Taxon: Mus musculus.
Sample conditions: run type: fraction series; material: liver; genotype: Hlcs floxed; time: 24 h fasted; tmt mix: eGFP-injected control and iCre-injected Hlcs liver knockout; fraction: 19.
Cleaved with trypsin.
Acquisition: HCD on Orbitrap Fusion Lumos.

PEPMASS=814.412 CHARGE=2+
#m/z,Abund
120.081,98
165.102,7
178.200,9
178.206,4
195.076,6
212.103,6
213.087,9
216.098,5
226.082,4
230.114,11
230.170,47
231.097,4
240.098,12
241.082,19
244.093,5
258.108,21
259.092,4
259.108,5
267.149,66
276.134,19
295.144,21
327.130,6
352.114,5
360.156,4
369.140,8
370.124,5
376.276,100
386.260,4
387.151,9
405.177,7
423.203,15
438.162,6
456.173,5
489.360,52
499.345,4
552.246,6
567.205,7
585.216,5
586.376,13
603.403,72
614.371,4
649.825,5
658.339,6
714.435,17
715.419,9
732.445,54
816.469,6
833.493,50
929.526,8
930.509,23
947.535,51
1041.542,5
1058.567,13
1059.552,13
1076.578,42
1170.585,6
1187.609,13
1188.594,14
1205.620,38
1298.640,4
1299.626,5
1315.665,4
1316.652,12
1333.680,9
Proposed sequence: FFQEENTENLK[TMT6plex]
Reliability: very high, 99%
Monoisotopic mass: 1626.8092 Da; Intensity explained: 90%; Bond coverage: 9 of 10
Ions assigned: y1 at 376.276; y2 at 489.360; y3 at 603.403; y4 at 732.445; y5 at 833.493; y6 at 947.535; y7 at 1076.578; y8 at 1205.620; y9 at 1333.680; b2 at 295.144; b3 at 423.203; b4 at 552.246; y3-NH3 at 586.376; y4-H2O at 714.435; y4-NH3 at 715.419; y5-NH3 at 816.469; y6-H2O at 929.526; y6-NH3 at 930.509; y7-H2O at 1058.567; y7-NH3 at 1059.552; y8-H2O at 1187.609; y8-NH3 at 1188.594; y9-H2O at 1315.665; y9-NH3 at 1316.652; y9-H2O(2+) at 658.339; a2 at 267.149; internal-TE-H2O at 213.087; internal-NT at 216.098; internal-EN-H2O at 226.082; internal-QE-CO at 230.114; internal-TE at 231.097; internal-QE-H2O at 240.098; internal-EE-H2O at 241.082; internal-EN at 244.093; internal-QE at 258.108; internal-EE at 259.092; internal-FQ at 276.134; internal-QEE-H2O at 369.140; internal-QEE at 387.151; internal-FQE at 405.177; imm(F) at 120.081; cleaved tag at 230.170